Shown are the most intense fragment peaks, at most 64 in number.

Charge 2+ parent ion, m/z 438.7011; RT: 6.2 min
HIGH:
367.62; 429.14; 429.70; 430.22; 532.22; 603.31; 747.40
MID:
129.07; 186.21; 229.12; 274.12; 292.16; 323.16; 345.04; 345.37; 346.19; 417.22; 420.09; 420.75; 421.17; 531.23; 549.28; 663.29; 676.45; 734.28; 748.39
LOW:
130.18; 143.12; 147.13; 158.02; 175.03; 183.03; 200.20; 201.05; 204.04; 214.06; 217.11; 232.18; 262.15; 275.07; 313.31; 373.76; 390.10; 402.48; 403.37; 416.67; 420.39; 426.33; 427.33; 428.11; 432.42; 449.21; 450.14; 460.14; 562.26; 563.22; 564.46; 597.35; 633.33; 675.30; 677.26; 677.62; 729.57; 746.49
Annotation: 175.03: y(1), 232.18: y(2), 346.19: y(3), 417.22: y(4), 532.22: y(5), 603.31: y(6), 734.28: y(7), 367.62: y(7) 2+, 143.12: b(2), 274.12: b(3), 345.04: b(4), 460.14: b(5), 531.23: b(6), 214.06: y(2)-H2O, 429.70: p-H2O 2+
Leading candidate: AAMADANGR
Certainty: 0.99
Molecular formula: C33H57N13O13S; Theoretical neutral mass: 875.3919 Da; Precursor error: -4.9 ppm; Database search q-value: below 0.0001; Precursor neutral mass: 875.388 Da

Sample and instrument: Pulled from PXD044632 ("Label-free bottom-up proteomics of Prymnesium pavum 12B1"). The sample derives from Prymnesium parvum. Sample conditions: strain: 12B1; material: lyophilized cell pellet; extract: tryptic peptides (urea/SDS lysate). Proteins were subjected to digestion with trypsin. Recorded with CID fragmentation (instrument: Orbitrap Fusion). MS2 resolution: low (0.5 m/z tolerance).